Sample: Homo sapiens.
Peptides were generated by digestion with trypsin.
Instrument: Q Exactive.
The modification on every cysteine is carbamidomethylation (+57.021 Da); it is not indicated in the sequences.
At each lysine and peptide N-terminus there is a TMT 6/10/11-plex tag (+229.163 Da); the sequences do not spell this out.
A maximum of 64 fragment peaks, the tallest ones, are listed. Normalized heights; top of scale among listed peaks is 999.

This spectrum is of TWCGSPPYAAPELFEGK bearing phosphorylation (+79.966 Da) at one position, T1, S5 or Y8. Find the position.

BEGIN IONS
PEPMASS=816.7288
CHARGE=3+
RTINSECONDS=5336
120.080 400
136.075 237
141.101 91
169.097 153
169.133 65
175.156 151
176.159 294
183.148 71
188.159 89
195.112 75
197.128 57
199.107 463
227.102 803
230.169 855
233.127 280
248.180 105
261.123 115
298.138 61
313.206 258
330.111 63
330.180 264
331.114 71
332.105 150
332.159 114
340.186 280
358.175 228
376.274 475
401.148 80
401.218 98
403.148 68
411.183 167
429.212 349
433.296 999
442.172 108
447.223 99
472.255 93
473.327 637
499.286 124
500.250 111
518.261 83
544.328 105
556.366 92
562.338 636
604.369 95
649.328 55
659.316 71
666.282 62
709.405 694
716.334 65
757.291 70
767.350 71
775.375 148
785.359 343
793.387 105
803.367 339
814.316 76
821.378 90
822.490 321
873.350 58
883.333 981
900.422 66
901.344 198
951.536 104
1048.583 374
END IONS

The assignment to T1 agrees with b1 at 411.183, b3 at 757.291 and b4 at 814.316, while the assignment to S5 does not. The modification must be on T1, not on Y8, to fit b1 at 411.183, b4 at 814.316 and b5 at 901.344. Site = T1; peptide = T[Phospho]WCGSPPYAAPELFEGK.

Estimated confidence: confident, 99%
Assignments: 376.274 (y1) | 433.296 (y2) | 562.338 (y3) | 709.405 (y4) | 822.490 (y5) | 951.536 (y6) | 1048.583 (y7) | 411.183 (b1) | 757.291 (b3) | 814.316 (b4) | 901.344 (b5) | 544.328 (y3-H2O) | 499.286 (b2-H3PO4) | 659.316 (b3-H3PO4) | 716.334 (b4-H3PO4) | 803.367 (b5-H3PO4) | 883.333 (b5-H2O) | 900.422 (b6-H3PO4) | 873.350 (a5) | 141.101 (AP-CO internal) | 169.097 (AP internal) | 195.112 (PP internal) | 199.107 (PE-CO internal) | 227.102 (PE internal) | 233.127 (PY-CO internal) | 261.123 (PY internal) | 298.138 (APE internal) | 332.159 (PYA internal) | 340.186 (PEL internal) | 358.175 (PPY internal) | 429.212 (PPYA internal) | 447.223 (LFEG internal) | 500.250 (PPYAA internal) | 120.080 (imm F) | 136.075 (imm Y) | 230.169 (whole tag)